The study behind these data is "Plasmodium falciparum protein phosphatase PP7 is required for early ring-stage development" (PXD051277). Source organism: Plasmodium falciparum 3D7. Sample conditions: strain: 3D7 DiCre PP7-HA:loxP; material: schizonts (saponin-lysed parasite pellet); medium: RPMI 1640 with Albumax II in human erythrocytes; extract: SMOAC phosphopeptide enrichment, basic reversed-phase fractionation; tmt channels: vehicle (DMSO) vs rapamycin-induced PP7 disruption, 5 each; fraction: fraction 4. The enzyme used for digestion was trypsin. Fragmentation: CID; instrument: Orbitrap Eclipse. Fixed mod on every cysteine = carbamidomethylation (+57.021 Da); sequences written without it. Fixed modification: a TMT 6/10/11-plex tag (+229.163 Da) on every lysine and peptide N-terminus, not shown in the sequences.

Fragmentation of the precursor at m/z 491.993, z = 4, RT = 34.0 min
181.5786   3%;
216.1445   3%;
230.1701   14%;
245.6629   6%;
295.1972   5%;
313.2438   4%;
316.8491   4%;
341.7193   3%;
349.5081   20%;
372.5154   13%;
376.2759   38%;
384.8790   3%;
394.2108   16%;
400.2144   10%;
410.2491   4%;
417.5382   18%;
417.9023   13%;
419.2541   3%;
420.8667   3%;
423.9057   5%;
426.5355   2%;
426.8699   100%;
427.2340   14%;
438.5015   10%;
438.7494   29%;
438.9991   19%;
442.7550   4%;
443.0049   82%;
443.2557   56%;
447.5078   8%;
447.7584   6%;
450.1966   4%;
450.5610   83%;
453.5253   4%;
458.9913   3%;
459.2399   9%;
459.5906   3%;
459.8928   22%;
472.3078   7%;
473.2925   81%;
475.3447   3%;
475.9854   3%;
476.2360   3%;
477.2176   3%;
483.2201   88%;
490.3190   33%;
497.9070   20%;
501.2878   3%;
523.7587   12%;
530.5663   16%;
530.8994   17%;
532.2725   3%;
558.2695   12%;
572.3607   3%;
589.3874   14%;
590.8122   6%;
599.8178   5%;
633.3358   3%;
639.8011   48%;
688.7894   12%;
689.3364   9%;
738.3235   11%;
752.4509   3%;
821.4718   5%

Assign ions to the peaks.
473.2925: y2-NH3 | 639.8011: b8-H3PO4 2+ | 376.2759: y1 | 490.3190: y2 | 349.5081: b6 3+ | 530.8994: b10 3+ isotope | 530.5663: b10 3+ | 589.3874: y3 | 230.1701: tag ion | 558.2695: b7-H3PO4 2+ | 523.7587: b6 2+ | 688.7894: b8 2+ | 738.3235: b9 2+ | 459.2399: b5 2+ | 689.3364: b9-H3PO4 2+ | 472.3078: y2-H2O | 245.6629: y2 2+ | 295.1972: y3 2+ | 821.4718: y5-H3PO4 | 410.2491: b5-H3PO4 2+ | 341.7193: b4-H3PO4 2+ | 752.4509: y4 | 572.3607: y3-NH3

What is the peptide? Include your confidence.
1. RARS[Phospho]HES[Phospho]YVNK: 0.99

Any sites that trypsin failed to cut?
The missed-cleavage count is 2, with no cut after R1 and R3.